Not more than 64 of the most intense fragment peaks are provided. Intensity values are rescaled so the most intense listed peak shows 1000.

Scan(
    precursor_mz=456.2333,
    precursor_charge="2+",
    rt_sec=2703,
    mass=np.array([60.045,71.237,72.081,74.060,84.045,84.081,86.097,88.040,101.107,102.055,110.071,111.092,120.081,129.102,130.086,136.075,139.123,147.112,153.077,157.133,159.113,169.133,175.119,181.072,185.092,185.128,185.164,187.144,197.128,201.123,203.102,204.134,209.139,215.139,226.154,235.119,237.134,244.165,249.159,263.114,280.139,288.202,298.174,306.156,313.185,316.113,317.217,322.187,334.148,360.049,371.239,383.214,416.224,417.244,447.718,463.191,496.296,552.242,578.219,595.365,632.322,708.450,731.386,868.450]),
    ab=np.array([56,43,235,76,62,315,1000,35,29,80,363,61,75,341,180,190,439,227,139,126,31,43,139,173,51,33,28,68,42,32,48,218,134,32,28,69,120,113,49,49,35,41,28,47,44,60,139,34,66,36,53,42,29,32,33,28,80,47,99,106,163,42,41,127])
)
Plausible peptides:
- (+43.01)-HVAEDLGK (0.90)
PTMs: carbamylation on the N-terminus | Chemical formula: C38H62N12O14 | Theoretical neutral mass: 910.4508 Da | Precursor mass error: +1.3 ppm | Matched intensity: 55% | Bond coverage: 5 of 7 | Protein: Trifunctional enzyme subunit alpha, mitochondrial (HADHA, P40939) | Observed mass: 910.452 Da
Identified fragments: 147.112 -> y1, 204.134 -> y2, 317.217 -> y3, 632.322 -> y6, 731.386 -> y7, 181.072 -> b1, 280.139 -> b2, 129.102 -> y1-H2O, 130.086 -> y1-NH3, 153.077 -> a1, 447.718 -> p-NH3(2+), 316.113 -> internal AED, 72.081 -> imm(V), 84.045 -> imm(E-H2O), 84.081 -> imm(K-NH3), 86.097 -> imm(L/I), 88.040 -> imm(D), 101.107 -> imm(K), 102.055 -> imm(E), 110.071 -> imm(H)

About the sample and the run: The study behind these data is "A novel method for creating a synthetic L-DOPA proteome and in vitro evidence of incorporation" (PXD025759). The sample was prepared from Homo sapiens. Sample details: strain: SH-SY5Y; material: cell lysate tryptic digest (pooled, untreated cells); treatment: tyrosinase conversion; dose: tyrosinase:peptide 2:1. The protein sample was treated with trypsin for digestion. The mass spectrometer was Q Exactive.